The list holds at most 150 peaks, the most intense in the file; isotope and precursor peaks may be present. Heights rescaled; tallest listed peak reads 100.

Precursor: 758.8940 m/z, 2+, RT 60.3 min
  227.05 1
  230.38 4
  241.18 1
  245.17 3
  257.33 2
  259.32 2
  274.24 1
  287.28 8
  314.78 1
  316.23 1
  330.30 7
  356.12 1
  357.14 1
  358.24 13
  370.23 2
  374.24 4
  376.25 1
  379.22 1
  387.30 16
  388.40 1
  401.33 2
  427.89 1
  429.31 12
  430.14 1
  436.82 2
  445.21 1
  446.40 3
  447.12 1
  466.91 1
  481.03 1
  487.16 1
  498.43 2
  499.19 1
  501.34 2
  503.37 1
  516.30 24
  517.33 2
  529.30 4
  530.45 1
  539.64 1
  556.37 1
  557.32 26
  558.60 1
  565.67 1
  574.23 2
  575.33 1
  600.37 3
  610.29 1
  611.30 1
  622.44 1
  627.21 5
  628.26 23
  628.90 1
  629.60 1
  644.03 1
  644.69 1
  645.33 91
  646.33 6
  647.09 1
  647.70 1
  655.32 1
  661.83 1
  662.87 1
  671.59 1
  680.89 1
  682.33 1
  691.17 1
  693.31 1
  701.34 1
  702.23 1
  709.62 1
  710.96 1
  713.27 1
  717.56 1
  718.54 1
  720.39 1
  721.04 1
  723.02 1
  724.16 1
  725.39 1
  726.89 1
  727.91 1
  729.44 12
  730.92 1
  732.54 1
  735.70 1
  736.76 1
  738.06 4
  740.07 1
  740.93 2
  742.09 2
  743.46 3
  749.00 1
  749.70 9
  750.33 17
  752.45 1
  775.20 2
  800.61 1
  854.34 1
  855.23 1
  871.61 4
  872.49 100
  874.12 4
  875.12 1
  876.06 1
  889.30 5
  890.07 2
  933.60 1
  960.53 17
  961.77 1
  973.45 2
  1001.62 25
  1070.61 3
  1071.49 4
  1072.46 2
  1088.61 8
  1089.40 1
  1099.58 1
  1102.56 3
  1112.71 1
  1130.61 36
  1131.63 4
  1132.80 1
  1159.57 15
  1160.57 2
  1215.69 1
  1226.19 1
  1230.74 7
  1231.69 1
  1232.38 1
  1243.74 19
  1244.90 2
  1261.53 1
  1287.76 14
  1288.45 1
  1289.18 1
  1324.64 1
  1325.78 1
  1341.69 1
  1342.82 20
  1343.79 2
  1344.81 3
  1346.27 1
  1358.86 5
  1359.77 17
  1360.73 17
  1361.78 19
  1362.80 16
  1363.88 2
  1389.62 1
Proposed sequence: (+229.16)-GAAQAEDEEIVR (firm)
Chemical formula: C60[13C]4H106N17[15N]O24; Calculated monoisotopic mass: 1515.7732 Da; Explained intensity: 70%; Cleavages seen: 10 of 11; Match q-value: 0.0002; Source protein: Splicing factor 3A subunit 1 (PAPYR_782, A0ABQ8UUG1); Order taken from the database: E6-D7
Peak identities: 872.49 b7 | 645.33 y5 | 1130.61 b9 | 557.32 b4 | 1001.62 b8 | 516.30 y4 | 628.26 b5 | 1342.82 b11 | 1243.74 b10 | 960.53 y8 | 387.30 y3 | 1159.57 y10 | 358.24 b2 | 429.31 b3 | 729.44 a6 | 749.70 precursor-H2O++ | 287.28 b1 | 1088.61 y9 | 330.30 a2 | 1230.74 y11 | 646.33 y5 isotope | 871.61 y7-H2O | 529.30 a4 | 1071.49 y9-NH3 | 1131.63 b9 isotope | 1070.61 y9-H2O | 1102.56 a9 | 743.46 y6-NH3 | 600.37 a5 | 259.32 a1 | 257.33 y2-NH3 | 1343.79 b11 isotope | 401.33 a3 | 1244.90 b10 isotope | 1072.46 y9-NH3 isotope | 1160.57 y10 isotope | 517.33 y4 isotope | 1231.69 y11 isotope | 430.14 b3 isotope | 388.40 y3 isotope

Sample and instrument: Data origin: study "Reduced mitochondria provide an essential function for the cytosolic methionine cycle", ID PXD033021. The sample comes from Paratrimastix pyriformis. Sample details: material: cells; tmt channels: differential centrifugation subcellular fractions (LOPIT). enzyme=trypsin. Data were collected with CID fragmentation on Orbitrap Fusion. Low-resolution MS/MS; allow 0.5 m/z on fragment masses.